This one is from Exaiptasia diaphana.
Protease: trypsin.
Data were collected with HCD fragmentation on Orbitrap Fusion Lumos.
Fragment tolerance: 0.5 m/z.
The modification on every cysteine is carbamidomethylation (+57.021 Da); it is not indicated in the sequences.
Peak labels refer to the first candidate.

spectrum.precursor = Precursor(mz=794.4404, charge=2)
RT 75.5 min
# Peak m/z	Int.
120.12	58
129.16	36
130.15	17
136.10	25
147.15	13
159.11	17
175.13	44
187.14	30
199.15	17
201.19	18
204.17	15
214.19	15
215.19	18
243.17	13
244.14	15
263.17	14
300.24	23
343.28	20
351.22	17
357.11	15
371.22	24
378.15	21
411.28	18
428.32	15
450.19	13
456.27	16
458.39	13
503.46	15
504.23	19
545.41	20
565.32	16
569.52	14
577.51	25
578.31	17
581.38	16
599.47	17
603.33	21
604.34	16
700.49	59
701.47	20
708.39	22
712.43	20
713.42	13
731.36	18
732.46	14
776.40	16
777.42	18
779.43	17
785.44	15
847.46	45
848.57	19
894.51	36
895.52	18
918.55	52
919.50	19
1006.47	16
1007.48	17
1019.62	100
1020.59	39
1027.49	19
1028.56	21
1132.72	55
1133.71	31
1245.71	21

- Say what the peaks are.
  1019.62 -> y9 | 700.49 -> y6 | 120.12 -> imm F | 1132.72 -> y10 | 918.55 -> y8 | 847.46 -> y7 | 175.13 -> y1 | 1020.59 -> y9 isotope | 129.16 -> a2 | 1133.71 -> y10 isotope | 603.33 -> y5 | 1245.71 -> y11 | 701.47 -> y6 isotope | 343.28 -> b4 | 848.57 -> y7 isotope | 919.50 -> y8 isotope | 456.27 -> b5 | 785.44 -> prec-H2O^2 | 428.32 -> a5 | 214.19 -> b3 | 569.52 -> b6

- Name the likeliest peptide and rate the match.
  GVGELLTAFPSILDR (99%)

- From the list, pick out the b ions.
  b3, b4, b5 and b6.

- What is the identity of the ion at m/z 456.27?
  The m/z 456.27 peak is b5, meaning the first 5 residues (GVGEL), charge 1+.

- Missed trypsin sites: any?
  Missed cleavages: none.